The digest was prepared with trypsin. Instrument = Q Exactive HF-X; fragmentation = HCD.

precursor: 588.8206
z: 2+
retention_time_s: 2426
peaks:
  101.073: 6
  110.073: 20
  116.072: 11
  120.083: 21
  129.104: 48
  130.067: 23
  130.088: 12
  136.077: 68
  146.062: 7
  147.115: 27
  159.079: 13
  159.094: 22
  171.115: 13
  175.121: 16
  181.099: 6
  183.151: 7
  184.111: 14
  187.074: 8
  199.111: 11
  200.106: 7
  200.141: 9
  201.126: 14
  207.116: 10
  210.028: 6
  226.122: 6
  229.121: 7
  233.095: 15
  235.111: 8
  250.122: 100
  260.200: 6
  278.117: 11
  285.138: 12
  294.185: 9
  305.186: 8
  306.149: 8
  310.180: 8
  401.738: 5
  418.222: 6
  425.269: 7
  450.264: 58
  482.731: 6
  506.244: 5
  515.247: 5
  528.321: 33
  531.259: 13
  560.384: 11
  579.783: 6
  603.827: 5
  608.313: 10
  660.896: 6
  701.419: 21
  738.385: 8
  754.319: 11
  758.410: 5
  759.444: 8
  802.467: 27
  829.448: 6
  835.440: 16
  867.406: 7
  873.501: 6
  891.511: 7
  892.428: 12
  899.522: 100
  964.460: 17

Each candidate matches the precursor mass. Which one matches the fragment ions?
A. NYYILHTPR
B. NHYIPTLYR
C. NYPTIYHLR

The answer is C.

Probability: 0.98
Assignments:
110.073,H immonium
136.077,Y immonium
171.115,internal-PT-CO
175.121,y1
181.099,internal-PT-H2O
199.111,internal-PT
250.122,a2
278.117,b2
401.738,y6++
425.269,y3
450.264,y7++
701.419,y5
802.467,y6
899.522,y7